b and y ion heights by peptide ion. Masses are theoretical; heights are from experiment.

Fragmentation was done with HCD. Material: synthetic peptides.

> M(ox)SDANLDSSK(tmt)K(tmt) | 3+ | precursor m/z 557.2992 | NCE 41
235.075 260 b(2)
350.102 200 b(3)
367.270 80 y(2)(2+)
376.276 280 y(1)
410.786 200 y(3)(2+)
421.139 50 b(4)
454.302 999 y(4)(2+)
511.816 739 y(5)(2+)
568.358 450 y(6)(2+)
625.379 340 y(7)(2+)
660.898 250 y(8)(2+)
718.411 150 y(9)(2+)
761.927 90 y(10)(2+)
820.566 40 y(3)
1022.625 60 y(5)

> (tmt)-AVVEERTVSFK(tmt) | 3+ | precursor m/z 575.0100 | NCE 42
262.176 20 y(2)(2+)
301.207 789 b(1)
376.276 789 y(1)
400.276 939 b(2)
457.269 180 b(6)(2+)
483.800 240 y(6)(2+)
499.344 709 b(3)
507.793 40 b(7)(2+)
523.344 460 y(2)
548.322 500 y(7)(2+)
557.327 40 b(8)(2+)
600.843 30 b(9)(2+)
610.376 999 y(3)
612.843 50 y(8)(2+)
628.387 709 b(4)
662.377 80 y(9)(2+)
674.377 30 b(10)(2+)
709.445 260 y(4)
711.911 70 y(10)(2+)
757.429 240 b(5)
810.492 290 y(5)

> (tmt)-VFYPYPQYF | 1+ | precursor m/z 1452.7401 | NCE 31
166.086 30 y(1)
329.239 390 b(1)
476.307 819 b(2)
554.261 380 y(4)
639.370 999 b(3)
717.324 50 y(5)
736.423 160 b(4)
814.377 100 y(6)
899.486 500 b(5)
977.440 70 y(7)
1124.598 70 b(7)

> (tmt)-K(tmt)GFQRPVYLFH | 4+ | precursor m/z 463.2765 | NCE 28
156.077 679 y(1)
294.218 10 b(1)(2+)
303.145 60 y(2)
359.231 150 b(5)(3+)
388.211 20 y(6)(2+)
396.263 50 b(3)(2+)
424.604 20 b(7)(3+)
460.292 40 b(4)(2+)
478.959 190 b(8)(3+)
516.654 629 b(9)(3+)
538.342 20 b(5)(2+)
565.676 999 b(10)(3+)
579.293 40 y(4)
636.403 10 b(7)(2+)
717.935 90 b(8)(2+)
774.477 210 b(9)(2+)

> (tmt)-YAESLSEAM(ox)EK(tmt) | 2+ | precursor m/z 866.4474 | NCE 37
376.276 839 y(1)
393.234 999 b(1)
464.271 579 b(2)
505.318 450 y(2)
593.313 939 b(3)
652.354 230 y(3)
680.345 779 b(4)
723.391 140 y(4)
793.429 500 b(5)
880.461 440 b(6)
939.465 100 y(6)
1009.504 539 b(7)
1052.550 80 y(7)
1080.541 470 b(8)
1139.582 50 y(8)
1227.576 30 b(9)
1268.624 30 y(9)
1339.661 60 y(10)
1356.619 30 b(10)

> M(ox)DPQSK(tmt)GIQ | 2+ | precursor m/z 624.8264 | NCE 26
147.076 210 y(1)
260.160 60 y(2)
263.070 180 b(2)
317.182 60 y(3)
488.181 60 b(4)
493.795 999 y(7)(2+)
495.250 80 b(7)(2+)
551.792 290 b(8)(2+)
575.213 40 b(5)
674.440 90 y(4)
761.472 240 y(5)
932.471 110 b(6)
986.583 240 y(7)
989.492 70 b(7)
1102.576 60 b(8)

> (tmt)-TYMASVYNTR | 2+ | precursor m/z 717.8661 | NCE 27
175.119 519 y(1)
276.167 390 y(2)
331.218 799 b(1)
390.210 60 y(3)
494.281 410 b(2)
553.273 160 y(4)
625.322 370 b(3)
652.341 100 y(5)
696.359 999 b(4)
739.373 270 y(6)
783.391 320 b(5)
810.410 360 y(7)
882.459 549 b(6)
941.451 270 y(8)
1045.523 240 b(7)
1104.514 410 y(9)
1159.566 80 b(8)
1260.613 100 b(9)

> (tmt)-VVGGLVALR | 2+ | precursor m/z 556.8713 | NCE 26
175.119 989 y(1)
288.203 60 y(2)
329.239 849 b(1)
343.221 30 y(7)(2+)
428.307 350 b(2)
485.328 50 b(3)
542.350 70 b(4)
628.414 80 y(6)
655.434 290 b(5)
685.436 410 y(7)
754.502 450 b(6)
784.504 999 y(8)
825.540 709 b(7)
938.624 539 b(8)